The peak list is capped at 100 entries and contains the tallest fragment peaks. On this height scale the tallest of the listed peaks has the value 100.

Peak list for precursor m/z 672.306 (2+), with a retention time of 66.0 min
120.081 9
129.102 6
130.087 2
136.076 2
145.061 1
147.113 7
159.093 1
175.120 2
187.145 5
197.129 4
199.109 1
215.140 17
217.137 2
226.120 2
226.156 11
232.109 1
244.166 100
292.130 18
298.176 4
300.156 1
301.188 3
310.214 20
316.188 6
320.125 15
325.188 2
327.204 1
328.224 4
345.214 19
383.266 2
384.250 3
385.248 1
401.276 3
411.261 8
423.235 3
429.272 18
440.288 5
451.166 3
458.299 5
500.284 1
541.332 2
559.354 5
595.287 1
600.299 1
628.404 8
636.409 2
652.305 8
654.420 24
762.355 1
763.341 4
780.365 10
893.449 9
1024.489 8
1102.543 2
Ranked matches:
1) [+57.0215]-DFMIQGGDFTR | likely, 65%
2) D[+57.0215]FMIQGGDFTR | unlikely, 10%
Positional isomers that this scan does not fully resolve.
Neutral mass: 1342.597 Da
What each peak is (best match):
a(2): 292.130
b(2): 320.125
y(7): 780.365
immonium F: 120.081
y(8): 893.449
y(6): 652.305
y(9): 1024.489
y(7)-NH3: 763.341
y(3): 423.235
b(3): 451.166
y(1): 175.120
a(1): 145.061
y(7)-H2O: 762.355
y(5): 595.287

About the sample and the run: Material from Homo sapiens was analysed. The sample: strain: A375; material: cell lysate; genotype: empty vector; extract: anti-Flag immunoprecipitation. Enzymatic digestion was performed using trypsin. MS/MS on LTQ Orbitrap, fragmentation by HCD.